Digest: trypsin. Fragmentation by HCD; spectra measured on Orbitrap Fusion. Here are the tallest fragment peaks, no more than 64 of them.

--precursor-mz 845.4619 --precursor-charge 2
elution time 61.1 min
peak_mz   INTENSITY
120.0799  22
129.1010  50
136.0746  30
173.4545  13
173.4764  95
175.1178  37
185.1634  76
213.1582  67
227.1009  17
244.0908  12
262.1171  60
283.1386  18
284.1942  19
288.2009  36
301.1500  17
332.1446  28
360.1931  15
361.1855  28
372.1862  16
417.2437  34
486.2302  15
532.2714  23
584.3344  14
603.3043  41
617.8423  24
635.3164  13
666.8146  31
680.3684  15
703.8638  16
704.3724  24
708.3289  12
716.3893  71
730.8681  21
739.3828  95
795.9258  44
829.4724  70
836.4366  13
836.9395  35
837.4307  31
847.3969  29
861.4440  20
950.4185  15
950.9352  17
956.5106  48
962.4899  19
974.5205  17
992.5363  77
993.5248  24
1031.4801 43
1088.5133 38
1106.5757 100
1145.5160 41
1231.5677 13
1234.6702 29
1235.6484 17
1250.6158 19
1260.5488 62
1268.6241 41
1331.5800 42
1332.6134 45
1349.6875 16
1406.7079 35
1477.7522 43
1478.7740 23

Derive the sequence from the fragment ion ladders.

Precursor at m/z 845.4619 and 2+, hence neutral mass 1688.909 Da.

y series (read from the C-terminus; start 19.018, water plus a proton):
y1 175.1178: +156.1000 = R
y2 288.2009: +113.0831 = L/I
y3 417.2437: +129.0428 = E
y4 532.2714: +115.0277 = D
y5 603.3043: +71.0329 = A
y6 716.3893: +113.0850 = L/I
y7 829.4724: +113.0831 = L/I
y8 992.5363: +163.0639 = Y
y9 1106.5757: +114.0394 = N
y10 1234.6702: +128.0945 = K
y11 1349.6875: +115.0173 = D
y12 1406.7079: +57.0204 = G
y13 1477.7522: +71.0443 = A
Between the last y ion and the whole peptide (MH+): 212.16 = a gap (could be L/I + V, in either order)

Take a proton (1.007) as the start and read the b series from the N-terminus:
b2 213.1582: +212.1509 = a gap (could be L/I + V, in either order)
b3 284.1942: +71.0360 = A
b? 584.3344: +300.1402 = a gap (could be H + Y, or N + W, in either order)
b? 861.4440: +277.1096 = a gap (could be N + Y, in either order)
b? 974.5205: +113.0765 = L/I

Sequence with mass gaps: {212.1509}AGDKNYLLADELR. Any L could be I.

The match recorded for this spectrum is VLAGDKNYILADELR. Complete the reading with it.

- VL: calculated 212.152, observed 212.1509
Its calculated mass is 1688.910 Da, and the precursor gives 1688.909.

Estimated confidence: high
Identified fragments: [(175.1178, "y1"), (288.2009, "y2"), (417.2437, "y3"), (532.2714, "y4"), (603.3043, "y5"), (716.3893, "y6"), (829.4724, "y7"), (992.5363, "y8"), (1106.5757, "y9"), (1234.6702, "y10"), (617.8423, "y10^2+"), (1349.6875, "y11"), (1406.7079, "y12"), (703.8638, "y12^2+"), (1477.7522, "y13"), (739.3828, "y13^2+"), (795.9258, "y14^2+"), (213.1582, "b2"), (284.1942, "b3"), (584.3344, "b6"), (861.4440, "b8"), (974.5205, "b9"), (730.8681, "y13-NH3^2+"), (680.3684, "b7-H2O"), (956.5106, "b9-H2O"), (185.1634, "a2"), (836.9395, "precursor-NH3^2+"), (244.0908, "int(AGD)"), (301.1500, "int(GDK)"), (372.1862, "int(AGDK)"), (136.0746, "Imm-Y")]